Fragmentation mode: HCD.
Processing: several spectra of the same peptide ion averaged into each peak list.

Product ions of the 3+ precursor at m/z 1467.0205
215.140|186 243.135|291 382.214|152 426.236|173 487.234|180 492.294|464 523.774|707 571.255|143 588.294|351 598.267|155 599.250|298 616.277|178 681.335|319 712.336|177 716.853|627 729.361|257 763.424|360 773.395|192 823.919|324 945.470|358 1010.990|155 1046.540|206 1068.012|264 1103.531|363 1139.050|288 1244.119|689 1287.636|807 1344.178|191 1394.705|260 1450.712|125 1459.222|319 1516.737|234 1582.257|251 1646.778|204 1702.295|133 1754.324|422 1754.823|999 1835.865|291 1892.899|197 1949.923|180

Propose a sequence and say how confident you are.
{"LEAGMNLYSQEMDETISPLAANMGWTIAWEPADRDFIGR": "98%"}

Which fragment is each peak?
492.29 -> y4; 763.42 -> y6 +RD; 382.21 -> y6(2+); 1046.54 -> y9 +PAD; 523.77 -> y9(2+); 588.29 -> y10(2+) +E; 681.34 -> y11(2+) +W; 716.85 -> y12(2+) +A; 773.40 -> y13(2+) +I; 823.92 -> y14(2+) +T; 945.47 -> y16(2+) +GW; 1010.99 -> y17(2+) +M; 1068.01 -> y18(2+) +N; 1103.53 -> y19(2+) +A; 1139.05 -> y20(2+) +A; 1244.12 -> y22(2+) +PL; 1287.64 -> y23(2+) +S; 1344.18 -> y24(2+) +I; 1394.71 -> y25(2+) +T; 1459.22 -> y26(2+) +E; 1516.74 -> y27(2+) +D; 1582.26 -> y28(2+) +M; 1754.32 -> y31(2+) +SQE; 1835.87 -> y32(2+) +Y; 243.14 -> b2 +LE; 616.28 -> b6; 729.36 -> b7 +L; 1450.71 -> y26-17(2+); 1702.30 -> y30-17(2+); 598.27 -> b6-18; 599.25 -> b6-17; 712.34 -> b7-17; 215.14 -> a2; 1754.82 -> y31(2+) iso1